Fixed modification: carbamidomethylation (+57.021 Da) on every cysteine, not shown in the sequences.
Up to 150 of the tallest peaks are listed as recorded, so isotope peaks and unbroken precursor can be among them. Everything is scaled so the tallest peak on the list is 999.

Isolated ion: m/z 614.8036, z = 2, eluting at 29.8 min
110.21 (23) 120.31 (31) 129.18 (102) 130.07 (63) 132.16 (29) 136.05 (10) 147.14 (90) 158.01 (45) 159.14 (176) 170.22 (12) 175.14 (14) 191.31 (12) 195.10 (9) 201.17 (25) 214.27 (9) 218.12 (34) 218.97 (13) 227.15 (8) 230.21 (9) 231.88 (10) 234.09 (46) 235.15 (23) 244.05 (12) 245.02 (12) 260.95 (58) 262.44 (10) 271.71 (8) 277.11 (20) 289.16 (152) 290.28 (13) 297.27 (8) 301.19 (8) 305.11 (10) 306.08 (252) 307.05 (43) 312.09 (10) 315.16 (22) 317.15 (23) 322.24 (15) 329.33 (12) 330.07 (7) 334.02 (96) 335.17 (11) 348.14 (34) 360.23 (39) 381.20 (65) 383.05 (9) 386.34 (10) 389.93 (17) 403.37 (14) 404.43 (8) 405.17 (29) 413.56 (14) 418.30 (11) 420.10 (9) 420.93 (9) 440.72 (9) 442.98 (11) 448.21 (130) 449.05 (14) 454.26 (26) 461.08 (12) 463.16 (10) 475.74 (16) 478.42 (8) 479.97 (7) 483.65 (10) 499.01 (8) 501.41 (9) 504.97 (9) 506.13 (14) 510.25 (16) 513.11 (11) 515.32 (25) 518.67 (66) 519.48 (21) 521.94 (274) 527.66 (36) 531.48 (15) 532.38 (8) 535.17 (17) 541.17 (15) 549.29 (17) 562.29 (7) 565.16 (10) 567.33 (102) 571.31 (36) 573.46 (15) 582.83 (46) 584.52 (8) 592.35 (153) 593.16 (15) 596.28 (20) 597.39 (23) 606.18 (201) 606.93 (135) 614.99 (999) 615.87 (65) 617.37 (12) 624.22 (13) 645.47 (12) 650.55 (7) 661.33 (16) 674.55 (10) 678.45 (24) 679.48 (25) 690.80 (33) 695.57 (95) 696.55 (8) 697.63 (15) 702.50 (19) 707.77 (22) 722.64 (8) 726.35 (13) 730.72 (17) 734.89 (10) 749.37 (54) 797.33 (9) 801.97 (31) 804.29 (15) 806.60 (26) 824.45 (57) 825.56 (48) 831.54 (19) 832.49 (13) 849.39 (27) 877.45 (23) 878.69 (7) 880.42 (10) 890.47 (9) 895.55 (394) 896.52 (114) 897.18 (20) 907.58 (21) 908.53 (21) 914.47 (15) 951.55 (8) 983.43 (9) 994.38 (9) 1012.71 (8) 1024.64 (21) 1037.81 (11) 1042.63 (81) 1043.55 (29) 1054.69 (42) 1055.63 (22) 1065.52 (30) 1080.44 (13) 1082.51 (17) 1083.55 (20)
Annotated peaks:
mz,ion
147.14,y1 +K
218.12,y2 +A
381.20,y3 +Y
510.25,y4 +E
567.33,y5 +G
695.57,y6 +K
348.14,y6(2+)
824.45,y7 +E
895.55,y8 +A
448.21,y8(2+)
1042.63,y9 +F
521.94,y9(2+)
334.02,b2 +WF
405.17,b3 +A
360.23,b6(2+) +EKG
1082.51,b9 +EYA
129.18,y1-H2O
549.29,y5-H2O
877.45,y8-H2O
1065.52,b9-NH3
306.08,a2
606.18,precursor-H2O(2+)
136.05,imm Y
696.55,y6 iso1
896.52,y8 iso1
1043.55,y9 iso1
Ranking:
1. WFAEKGEYAK 0.99
Theoretical neutral mass: 1227.5924 Da
Error: +0.2 ppm
Bonds covered: 9 of 9
Protein: Small ribosomal subunit protein uS3 (rpsC, A0A1S1P4Z3)
Location: 22-31

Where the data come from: Source species: Methylorubrum extorquens PA1. The digesting enzyme was trypsin. Instrument used: Orbitrap Fusion. Fragmentation used: HCD. Expect fragment mass errors of up to 0.5 m/z.